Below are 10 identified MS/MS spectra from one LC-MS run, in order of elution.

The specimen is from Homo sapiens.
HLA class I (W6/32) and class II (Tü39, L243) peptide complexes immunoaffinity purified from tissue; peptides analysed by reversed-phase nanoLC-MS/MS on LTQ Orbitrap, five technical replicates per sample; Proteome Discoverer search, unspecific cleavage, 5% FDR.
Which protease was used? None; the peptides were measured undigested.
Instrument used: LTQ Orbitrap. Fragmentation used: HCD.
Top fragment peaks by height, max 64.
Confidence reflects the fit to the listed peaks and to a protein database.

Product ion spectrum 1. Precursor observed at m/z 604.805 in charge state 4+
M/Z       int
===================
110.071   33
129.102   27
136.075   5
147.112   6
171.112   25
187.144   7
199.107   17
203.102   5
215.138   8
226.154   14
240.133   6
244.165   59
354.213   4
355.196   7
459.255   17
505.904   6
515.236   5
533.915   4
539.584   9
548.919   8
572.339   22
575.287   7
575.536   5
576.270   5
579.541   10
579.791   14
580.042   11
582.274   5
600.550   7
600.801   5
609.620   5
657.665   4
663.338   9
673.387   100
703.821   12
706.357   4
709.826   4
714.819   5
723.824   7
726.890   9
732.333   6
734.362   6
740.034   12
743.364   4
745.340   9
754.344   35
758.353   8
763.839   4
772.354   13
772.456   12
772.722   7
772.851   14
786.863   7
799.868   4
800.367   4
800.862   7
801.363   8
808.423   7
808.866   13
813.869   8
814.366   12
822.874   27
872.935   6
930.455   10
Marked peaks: 147.112 [y(1)]; 244.165 [y(2)]; 459.255 [y(4)]; 572.339 [y(5)]; 673.387 [y(6)]; 772.456 [y(7)]; 726.890 [y(13)++]; 808.423 [y(14)++]; 872.935 [y(15)++]; 930.455 [y(16)++]; 663.338 [y(17)+++]; 706.357 [y(18)+++]; 740.034 [y(19)+++]; 579.541 [y(20)++++]; 199.107 [b(2)]; 801.363 [b(7)]; 754.344 [b(13)++]; 822.874 [b(14)++]; 548.919 [b(14)+++]; 129.102 [y(1)-H2O]; 226.154 [y(2)-H2O]; 354.213 [y(3)-H2O]; 355.196 [y(3)-NH3]; 745.340 [b(13)-H2O++]; 813.869 [b(14)-H2O++]; 814.366 [b(14)-NH3++]; 171.112 [a(2)]; 600.550 [precursor-NH3++++]; 187.144 [int(TL-CO)]; 215.138 [int(TL)]; 110.071 [imm. H]; 136.075 [imm. Y]; 579.791 [y(20)++++ M+1]; 580.042 [y(20)++++ M+2]; 600.801 [precursor-NH3++++ M+1]
Peptide call: TPTEKDEYACRVNHVTLSQPK, near certain, 99%
Theoretical neutral mass: 2415.1853 Da
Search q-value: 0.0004

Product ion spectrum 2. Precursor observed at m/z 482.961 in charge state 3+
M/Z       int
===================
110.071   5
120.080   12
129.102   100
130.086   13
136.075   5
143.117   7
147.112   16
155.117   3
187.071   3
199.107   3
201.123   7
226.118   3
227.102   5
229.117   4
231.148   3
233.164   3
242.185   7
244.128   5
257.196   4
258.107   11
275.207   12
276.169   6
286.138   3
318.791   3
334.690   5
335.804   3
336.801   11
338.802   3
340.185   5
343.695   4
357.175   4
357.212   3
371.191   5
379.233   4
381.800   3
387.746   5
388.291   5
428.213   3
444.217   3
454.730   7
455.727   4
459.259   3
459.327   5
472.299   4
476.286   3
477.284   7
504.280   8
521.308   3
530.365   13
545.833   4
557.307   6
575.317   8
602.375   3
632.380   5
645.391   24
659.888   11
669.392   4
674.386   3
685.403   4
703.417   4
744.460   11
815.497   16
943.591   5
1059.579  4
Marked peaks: 147.112 [y(1)]; 275.207 [y(2)]; 388.291 [y(3)]; 459.327 [y(4)]; 530.365 [y(5)]; 645.391 [y(6)]; 744.460 [y(7)]; 815.497 [y(8)]; 943.591 [y(9)]; 472.299 [y(9)++]; 545.833 [y(10)++]; 602.375 [y(11)++]; 659.888 [y(12)++]; 244.128 [b(2)]; 357.212 [b(3)]; 504.280 [b(4)]; 632.380 [b(5)]; 703.417 [b(6)]; 459.259 [b(8)++]; 1059.579 [b(10)]; 129.102 [y(1)-H2O]; 130.086 [y(1)-NH3]; 257.196 [y(2)-H2O]; 226.118 [b(2)-H2O]; 227.102 [b(2)-NH3]; 340.185 [b(3)-NH3]; 685.403 [b(6)-H2O]; 343.695 [b(6)-NH3++]; 476.286 [a(4)]; 477.284 [precursor-NH3+++]; 187.071 [int(DA)]; 201.123 [int(DL-CO)]; 229.117 [int(DL)]; 242.185 [int(LK)]; 258.107 [int(DAA)]; 276.169 [int(FK)]; 286.138 [int(AVD)]; 357.175 [int(AVDA)]; 371.191 [int(DAAL)]; 120.080 [imm. F]
Peptide call: KDLFKAVDAALKK, near certain, 99%
Theoretical neutral mass: 1445.8606 Da
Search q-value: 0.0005

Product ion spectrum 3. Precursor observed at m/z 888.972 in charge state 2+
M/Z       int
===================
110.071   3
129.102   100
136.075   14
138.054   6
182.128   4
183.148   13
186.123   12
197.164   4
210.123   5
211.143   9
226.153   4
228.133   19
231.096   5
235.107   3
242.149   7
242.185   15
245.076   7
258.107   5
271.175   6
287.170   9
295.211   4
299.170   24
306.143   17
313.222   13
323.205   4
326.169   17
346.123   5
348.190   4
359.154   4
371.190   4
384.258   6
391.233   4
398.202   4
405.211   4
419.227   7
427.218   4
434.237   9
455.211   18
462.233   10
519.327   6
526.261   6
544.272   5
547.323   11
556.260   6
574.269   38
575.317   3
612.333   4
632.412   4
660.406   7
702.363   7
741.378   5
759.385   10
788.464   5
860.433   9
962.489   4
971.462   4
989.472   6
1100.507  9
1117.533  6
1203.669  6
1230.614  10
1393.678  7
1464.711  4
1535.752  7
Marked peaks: 574.269 [y(5)]; 702.363 [y(6)]; 759.385 [y(7)]; 860.433 [y(8)]; 989.472 [y(9)]; 1117.533 [y(10)]; 1230.614 [y(11)]; 1393.678 [y(12)]; 1464.711 [y(13)]; 1535.752 [y(14)]; 242.185 [b(2)]; 313.222 [b(3)]; 384.258 [b(4)]; 547.323 [b(5)]; 660.406 [b(6)]; 788.464 [b(7)]; 1203.669 [b(11)]; 231.096 [y(2)-H2O]; 346.123 [y(3)-H2O]; 556.260 [y(5)-H2O]; 741.378 [y(7)-H2O]; 971.462 [y(9)-H2O]; 1100.507 [y(10)-NH3]; 295.211 [b(3)-H2O]; 519.327 [a(5)]; 632.412 [a(6)]; 271.175 [int(KAA)]; 287.170 [int(TGK)]; 306.143 [int(AAY)]; 326.169 [int(PLD)]; 348.190 [int(AYL)]; 359.154 [int(QET)]; 371.190 [int(LQE)]; 405.211 [int(YLQ)]; 419.227 [int(AAYL)]; 434.237 [int(KAAY)]; 455.211 [int(PLDE)]; 136.075 [imm. Y]
Peptide call: IKAAYLQETGKPLDET, near certain, 99%
Theoretical neutral mass: 1775.9305 Da
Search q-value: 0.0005

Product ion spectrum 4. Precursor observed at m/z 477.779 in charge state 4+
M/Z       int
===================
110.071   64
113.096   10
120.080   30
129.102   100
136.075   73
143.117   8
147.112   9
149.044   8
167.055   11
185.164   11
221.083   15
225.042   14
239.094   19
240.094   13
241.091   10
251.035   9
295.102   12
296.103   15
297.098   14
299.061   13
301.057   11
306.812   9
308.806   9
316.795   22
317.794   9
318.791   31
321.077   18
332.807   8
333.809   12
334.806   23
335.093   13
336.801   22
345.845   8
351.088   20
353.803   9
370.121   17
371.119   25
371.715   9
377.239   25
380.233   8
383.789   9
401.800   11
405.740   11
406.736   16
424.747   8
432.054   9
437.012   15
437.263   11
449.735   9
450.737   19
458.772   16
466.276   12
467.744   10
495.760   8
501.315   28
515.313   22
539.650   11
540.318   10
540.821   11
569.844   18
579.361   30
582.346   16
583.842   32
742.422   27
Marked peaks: 466.276 [y(3)]; 579.361 [y(4)]; 742.422 [y(5)]; 371.715 [y(5)++]; 377.239 [b(6)++]; 458.772 [b(7)++]; 515.313 [b(8)++]; 583.842 [b(9)++]; 185.164 [a(2)]; 110.071 [imm. H]; 136.075 [imm. Y]
Peptide call: IVIRRDYLHYIRKY, very likely, 90%
Theoretical neutral mass: 1907.0894 Da
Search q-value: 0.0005

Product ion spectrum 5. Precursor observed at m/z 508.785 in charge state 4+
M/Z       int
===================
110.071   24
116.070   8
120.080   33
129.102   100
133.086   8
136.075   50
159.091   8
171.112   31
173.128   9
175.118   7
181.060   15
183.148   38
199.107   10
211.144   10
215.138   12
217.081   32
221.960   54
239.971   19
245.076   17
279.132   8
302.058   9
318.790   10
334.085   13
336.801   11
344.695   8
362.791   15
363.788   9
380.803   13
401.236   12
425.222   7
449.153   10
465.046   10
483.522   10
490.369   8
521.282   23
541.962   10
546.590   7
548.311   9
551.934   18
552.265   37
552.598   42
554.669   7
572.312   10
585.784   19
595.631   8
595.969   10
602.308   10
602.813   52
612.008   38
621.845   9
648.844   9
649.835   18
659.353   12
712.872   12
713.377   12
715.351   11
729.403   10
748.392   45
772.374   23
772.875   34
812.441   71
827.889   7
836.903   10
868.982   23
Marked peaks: 175.118 [y(1)]; 602.308 [y(5)]; 648.844 [y(10)++]; 712.872 [y(11)++]; 748.392 [y(12)++]; 812.441 [y(13)++]; 541.962 [y(13)+++]; 868.982 [y(14)++]; 612.008 [y(15)+++]; 483.522 [y(16)++++]; 199.107 [b(2)]; 171.112 [a(2)]; 136.075 [imm. Y]; 713.377 [y(11)++ M+1]
Peptide call: TPPIKAQYVRLYPQVCR, near certain, 99%
Theoretical neutral mass: 2031.1088 Da
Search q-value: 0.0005

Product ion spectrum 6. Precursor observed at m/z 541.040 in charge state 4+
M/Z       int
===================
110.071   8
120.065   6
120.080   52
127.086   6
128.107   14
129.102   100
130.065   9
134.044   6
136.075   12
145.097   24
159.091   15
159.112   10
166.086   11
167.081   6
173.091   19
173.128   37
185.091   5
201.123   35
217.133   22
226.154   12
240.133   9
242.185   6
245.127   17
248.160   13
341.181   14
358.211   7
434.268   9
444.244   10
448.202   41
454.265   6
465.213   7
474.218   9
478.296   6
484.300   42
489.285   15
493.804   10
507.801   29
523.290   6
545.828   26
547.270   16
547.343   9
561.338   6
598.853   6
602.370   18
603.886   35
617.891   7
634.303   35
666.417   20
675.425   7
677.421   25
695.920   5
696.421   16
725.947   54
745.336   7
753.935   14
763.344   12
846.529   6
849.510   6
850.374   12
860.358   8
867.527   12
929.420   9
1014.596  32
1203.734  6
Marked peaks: 134.044 [y(1)]; 448.202 [y(4)]; 547.270 [y(5)]; 634.303 [y(6)]; 763.344 [y(7)]; 850.374 [y(8)]; 474.218 [y(9)++]; 201.123 [b(2)]; 745.336 [y(7)-H2O]; 929.420 [y(9)-H2O]; 465.213 [y(9)-H2O++]; 523.290 [b(5)-H2O]; 598.853 [b(11)-H2O++]; 173.128 [a(2)]; 341.181 [int(PKD)]; 444.244 [int(ESVK)]; 454.265 [int(PKDI)]; 120.080 [imm. F]
Peptide call: VTPKDIKLTAFPSESVKEGD, very likely, 90%
Theoretical neutral mass: 2160.1314 Da
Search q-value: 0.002

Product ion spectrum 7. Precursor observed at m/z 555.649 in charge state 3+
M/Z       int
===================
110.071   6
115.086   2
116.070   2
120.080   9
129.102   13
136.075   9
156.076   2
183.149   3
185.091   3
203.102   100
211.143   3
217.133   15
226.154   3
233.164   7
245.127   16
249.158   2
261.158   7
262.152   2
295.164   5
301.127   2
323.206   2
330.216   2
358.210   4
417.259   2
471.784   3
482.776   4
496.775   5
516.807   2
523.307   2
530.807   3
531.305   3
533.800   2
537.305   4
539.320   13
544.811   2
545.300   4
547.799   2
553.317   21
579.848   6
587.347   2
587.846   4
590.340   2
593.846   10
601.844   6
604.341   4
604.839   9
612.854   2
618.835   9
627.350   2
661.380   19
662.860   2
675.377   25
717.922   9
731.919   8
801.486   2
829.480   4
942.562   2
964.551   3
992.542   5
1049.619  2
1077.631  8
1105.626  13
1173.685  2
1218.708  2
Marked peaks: 203.102 [y(2)]; 261.158 [b(2)]; 417.259 [b(3)]; 829.480 [b(6)]; 992.542 [b(7)]; 496.775 [b(7)++]; 1105.626 [b(8)]; 553.317 [b(8)++]; 601.844 [b(9)++]; 675.377 [b(10)++]; 731.919 [b(11)++]; 185.091 [y(2)-H2O]; 233.164 [a(2)]; 801.486 [a(6)]; 964.551 [a(7)]; 1077.631 [a(8)]; 183.149 [int(LP-CO)]; 211.143 [int(LP)]; 217.133 [int(PF-CO)]; 245.127 [int(PF)]; 301.127 [int(HY)]; 358.210 [int(LPF)]; 110.071 [imm. H]; 120.080 [imm. F]; 136.075 [imm. Y]
Peptide call: LFRKFHYLPFLPS, near certain, 99%
Theoretical neutral mass: 1663.9239 Da
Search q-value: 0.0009

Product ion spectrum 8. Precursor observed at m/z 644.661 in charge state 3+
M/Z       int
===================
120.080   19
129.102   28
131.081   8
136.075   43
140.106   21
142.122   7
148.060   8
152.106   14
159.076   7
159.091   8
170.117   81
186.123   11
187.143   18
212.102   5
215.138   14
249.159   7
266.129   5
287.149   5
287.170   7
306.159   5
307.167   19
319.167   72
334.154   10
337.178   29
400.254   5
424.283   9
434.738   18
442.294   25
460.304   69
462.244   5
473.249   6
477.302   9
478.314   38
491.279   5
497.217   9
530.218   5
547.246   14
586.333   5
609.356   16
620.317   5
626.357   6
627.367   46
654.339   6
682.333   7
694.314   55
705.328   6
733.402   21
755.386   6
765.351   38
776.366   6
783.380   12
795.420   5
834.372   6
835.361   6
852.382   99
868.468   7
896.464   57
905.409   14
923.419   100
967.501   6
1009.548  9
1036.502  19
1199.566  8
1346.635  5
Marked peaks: 148.060 [y(1)]; 547.246 [y(4)]; 694.314 [y(5)]; 765.351 [y(6)]; 852.382 [y(7)]; 923.419 [y(8)]; 1036.502 [y(9)]; 1199.566 [y(10)]; 1346.635 [y(11)]; 215.138 [b(2)]; 400.254 [b(4)]; 586.333 [b(5)]; 733.402 [b(6)]; 896.464 [b(7)]; 1009.548 [b(8)]; 530.218 [y(4)-NH3]; 834.372 [y(7)-H2O]; 835.361 [y(7)-NH3]; 905.409 [y(8)-H2O]; 187.143 [a(2)]; 868.468 [a(7)]; 131.081 [int(TG-CO)]; 159.076 [int(TG)]; 186.123 [int(GK)]; 287.170 [int(TGK)]; 306.159 [int(WF-CO)]; 334.154 [int(WF)]; 462.244 [int(SAFR)]; 473.249 [int(TGKW)]; 497.217 [int(WFY)]; 120.080 [imm. F]; 136.075 [imm. Y]; 159.091 [imm. W]
Peptide call: ITGKWFYIASAFRNEE, near certain, 99%
Theoretical neutral mass: 1930.9577 Da
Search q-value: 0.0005

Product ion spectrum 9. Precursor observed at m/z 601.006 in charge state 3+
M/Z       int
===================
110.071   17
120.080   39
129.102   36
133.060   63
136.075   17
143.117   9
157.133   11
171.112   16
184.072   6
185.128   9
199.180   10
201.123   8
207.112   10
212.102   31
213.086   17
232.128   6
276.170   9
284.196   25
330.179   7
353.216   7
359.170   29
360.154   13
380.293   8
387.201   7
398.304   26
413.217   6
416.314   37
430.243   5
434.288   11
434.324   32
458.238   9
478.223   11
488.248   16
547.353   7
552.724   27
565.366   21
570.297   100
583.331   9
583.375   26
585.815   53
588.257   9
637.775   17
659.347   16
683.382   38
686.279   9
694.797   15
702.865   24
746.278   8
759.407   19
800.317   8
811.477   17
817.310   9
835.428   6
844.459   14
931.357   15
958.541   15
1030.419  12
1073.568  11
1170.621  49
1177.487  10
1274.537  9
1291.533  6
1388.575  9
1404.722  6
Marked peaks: 570.297 [y(5)]; 683.382 [y(6)]; 811.477 [y(7)]; 958.541 [y(8)]; 1073.568 [y(9)]; 1170.621 [y(10)]; 585.815 [y(10)++]; 659.347 [y(11)++]; 1404.722 [y(12)]; 702.865 [y(12)++]; 759.407 [y(13)++]; 844.459 [y(15)++]; 171.112 [b(2)]; 284.196 [b(3)]; 143.117 [a(2)]; 360.154 [int(FPD)]; 488.248 [int(PDFK)]; 120.080 [imm. F]
Peptide call: IGIISFPDFKIPSNPR, near certain, 99%
Theoretical neutral mass: 1799.9934 Da
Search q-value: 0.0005

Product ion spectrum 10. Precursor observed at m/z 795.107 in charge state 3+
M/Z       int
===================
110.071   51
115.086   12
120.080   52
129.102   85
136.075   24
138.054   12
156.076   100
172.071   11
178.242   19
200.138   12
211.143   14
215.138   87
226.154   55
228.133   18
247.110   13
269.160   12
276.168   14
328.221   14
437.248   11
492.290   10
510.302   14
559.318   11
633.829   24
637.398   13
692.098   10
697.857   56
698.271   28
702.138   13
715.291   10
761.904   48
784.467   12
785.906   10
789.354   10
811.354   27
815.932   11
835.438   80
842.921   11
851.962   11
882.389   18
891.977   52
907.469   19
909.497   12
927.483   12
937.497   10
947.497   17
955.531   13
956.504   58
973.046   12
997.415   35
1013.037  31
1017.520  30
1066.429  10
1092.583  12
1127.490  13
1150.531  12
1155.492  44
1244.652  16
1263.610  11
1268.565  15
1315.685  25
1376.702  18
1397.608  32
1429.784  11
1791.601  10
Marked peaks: 156.076 [y(1)]; 269.160 [y(2)]; 437.248 [y(4)]; 1017.520 [y(8)]; 1244.652 [y(10)]; 1315.685 [y(11)]; 937.497 [y(16)++]; 172.071 [b(2)]; 510.302 [b(5)]; 955.531 [b(9)]; 492.290 [b(5)-H2O]; 637.398 [int(PKLNLA)]; 110.071 [imm. H]; 120.080 [imm. F]; 136.075 [imm. Y]
Peptide call: GNPKLNLAFIANLFNRYPALH, very likely, 90%
Theoretical neutral mass: 2382.2961 Da
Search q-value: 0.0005
Probably mixed in: GNKLAMQEFMILPV, 2+, precursor 795.92. Ions: 215.138 [y(2)]; 328.221 [y(3)]; 1150.531 [b(10)]; 1263.610 [b(11)]; 1376.702 [b(12)]